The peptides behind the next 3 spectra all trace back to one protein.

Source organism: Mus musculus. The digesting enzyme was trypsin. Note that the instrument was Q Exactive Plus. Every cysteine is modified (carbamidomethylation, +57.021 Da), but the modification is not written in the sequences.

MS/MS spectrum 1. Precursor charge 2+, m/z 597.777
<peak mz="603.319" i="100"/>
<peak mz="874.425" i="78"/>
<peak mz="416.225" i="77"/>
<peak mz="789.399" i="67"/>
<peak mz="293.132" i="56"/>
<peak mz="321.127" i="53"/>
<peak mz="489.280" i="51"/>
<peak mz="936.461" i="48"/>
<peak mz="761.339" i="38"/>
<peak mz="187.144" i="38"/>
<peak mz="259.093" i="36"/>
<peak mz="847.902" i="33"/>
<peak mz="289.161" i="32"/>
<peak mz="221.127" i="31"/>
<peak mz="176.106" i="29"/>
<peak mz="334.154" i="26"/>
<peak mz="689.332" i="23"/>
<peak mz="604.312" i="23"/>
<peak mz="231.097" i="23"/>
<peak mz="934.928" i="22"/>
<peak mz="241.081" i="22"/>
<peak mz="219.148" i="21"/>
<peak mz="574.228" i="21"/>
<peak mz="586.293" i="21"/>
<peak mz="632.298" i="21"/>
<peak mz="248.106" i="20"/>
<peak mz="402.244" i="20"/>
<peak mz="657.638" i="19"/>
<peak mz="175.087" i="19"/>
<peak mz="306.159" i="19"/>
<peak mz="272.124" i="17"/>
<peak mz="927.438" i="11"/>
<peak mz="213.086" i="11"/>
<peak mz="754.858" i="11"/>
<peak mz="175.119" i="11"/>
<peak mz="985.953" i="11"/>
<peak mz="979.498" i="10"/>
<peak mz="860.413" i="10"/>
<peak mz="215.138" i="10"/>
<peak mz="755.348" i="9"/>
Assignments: 175.119 (y1+ +R), 289.161 (y3+ +GG), 402.244 (y4+ +L), 489.280 (y5+ +S), 603.319 (y6+ +N), 789.399 (y7+ +W), 936.461 (y8+ +F), 259.093 (b2+ +EE), 586.293 (y6-NH3+), 241.081 (b2-H2O+), 574.228 (b4-H2O+), 231.097 (a2+)
Best hit: EEFWNSLGGR (good)

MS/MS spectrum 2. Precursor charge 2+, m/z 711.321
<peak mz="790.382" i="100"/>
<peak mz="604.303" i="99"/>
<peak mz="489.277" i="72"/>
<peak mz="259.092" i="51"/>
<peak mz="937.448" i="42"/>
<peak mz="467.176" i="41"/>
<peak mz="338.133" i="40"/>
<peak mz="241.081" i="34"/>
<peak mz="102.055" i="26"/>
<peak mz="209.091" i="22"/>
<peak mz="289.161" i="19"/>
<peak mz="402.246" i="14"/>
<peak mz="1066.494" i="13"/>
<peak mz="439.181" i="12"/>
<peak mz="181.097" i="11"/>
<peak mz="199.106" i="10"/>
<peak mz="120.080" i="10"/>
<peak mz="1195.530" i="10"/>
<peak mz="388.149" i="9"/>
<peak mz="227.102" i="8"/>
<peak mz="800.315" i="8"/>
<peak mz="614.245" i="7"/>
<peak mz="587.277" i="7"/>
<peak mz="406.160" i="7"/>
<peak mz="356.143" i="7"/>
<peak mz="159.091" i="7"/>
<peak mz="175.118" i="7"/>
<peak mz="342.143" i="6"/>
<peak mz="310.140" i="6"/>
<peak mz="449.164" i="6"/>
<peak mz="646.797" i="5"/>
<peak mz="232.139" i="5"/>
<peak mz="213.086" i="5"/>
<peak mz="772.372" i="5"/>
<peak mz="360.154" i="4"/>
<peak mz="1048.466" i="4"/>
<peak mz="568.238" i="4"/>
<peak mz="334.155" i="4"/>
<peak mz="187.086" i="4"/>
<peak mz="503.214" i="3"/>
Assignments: 175.118 (y1+ +R), 232.139 (y2+ +G), 289.161 (y3+ +G), 402.246 (y4+ +L), 489.277 (y5+ +S), 604.303 (y6+ +N(deam)), 790.382 (y7+ +W), 937.448 (y8+ +F), 1066.494 (y9+ +E), 1195.530 (y10+ +E), 646.797 (y11++ +P), 227.102 (b2+ +EP), 356.143 (b3+ +E), 587.277 (y6-NH3+), 772.372 (y7-H2O+), 209.091 (b2-H2O+), 338.133 (b3-H2O+), 467.176 (b4-H2O+), 614.245 (b5-H2O+), 800.315 (b6-H2O+), 102.055 (a1+), 199.106 (a2+), 241.081 (internal EE-H2O), 259.092 (internal EE), 334.155 (internal FW), 388.149 (internal EEF-H2O), 406.160 (internal EEF), 503.214 (internal PEEF), 120.080 (imm. F), 159.091 (imm. W)
Best hit: EPEEFWN(deam)SLGGR (firm)

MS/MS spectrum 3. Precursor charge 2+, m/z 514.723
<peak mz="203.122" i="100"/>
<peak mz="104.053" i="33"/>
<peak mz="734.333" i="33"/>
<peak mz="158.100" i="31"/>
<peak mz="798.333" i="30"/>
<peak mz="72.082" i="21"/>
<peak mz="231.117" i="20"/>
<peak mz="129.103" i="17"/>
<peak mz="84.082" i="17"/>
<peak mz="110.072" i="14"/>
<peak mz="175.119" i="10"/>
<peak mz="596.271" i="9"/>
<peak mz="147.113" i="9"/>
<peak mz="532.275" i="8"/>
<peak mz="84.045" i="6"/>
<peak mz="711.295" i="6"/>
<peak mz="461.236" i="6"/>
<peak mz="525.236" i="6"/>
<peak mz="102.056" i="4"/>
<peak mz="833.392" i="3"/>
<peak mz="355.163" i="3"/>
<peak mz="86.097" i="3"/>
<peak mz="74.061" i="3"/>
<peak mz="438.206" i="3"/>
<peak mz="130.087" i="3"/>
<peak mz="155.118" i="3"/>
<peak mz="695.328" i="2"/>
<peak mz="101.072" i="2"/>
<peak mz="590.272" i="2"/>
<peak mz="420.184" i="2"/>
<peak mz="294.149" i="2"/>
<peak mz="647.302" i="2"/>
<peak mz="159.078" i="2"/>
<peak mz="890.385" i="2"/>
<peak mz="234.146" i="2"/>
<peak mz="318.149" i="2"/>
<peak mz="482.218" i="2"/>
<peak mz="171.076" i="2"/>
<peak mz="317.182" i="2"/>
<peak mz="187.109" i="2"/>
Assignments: 147.113 (y1+ +K), 294.149 (y2+ +M(ox)), 438.206 (y4+ +GS), 525.236 (y5+ +S), 596.271 (y6+ +A), 711.295 (y7+ +D), 798.333 (y8+ +S), 231.117 (b2+ +MV), 318.149 (b3+ +S), 129.103 (y1-H2O+), 130.087 (y1-NH3+), 317.182 (y3-CH4SO+), 461.236 (y5-CH4SO+), 532.275 (y6-CH4SO+), 647.302 (y7-CH4SO+), 734.333 (y8-CH4SO+), 203.122 (a2+), 159.078 (internal AS), 187.109 (internal VS), 72.082 (imm. V), 84.082 (imm. K-NH3), 104.053 (imm. M)
Best hit: MVSDASGSM(ox)K (firm)

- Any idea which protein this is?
  Scinderin (Scin, Q60604).

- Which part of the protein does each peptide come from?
  MVSDASGSMK (253-262), EPEEFWNSLGGR (585-596), EEFWNSLGGR (587-596).

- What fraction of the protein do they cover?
  The covered part amounts to 22 of 715 residues (3%).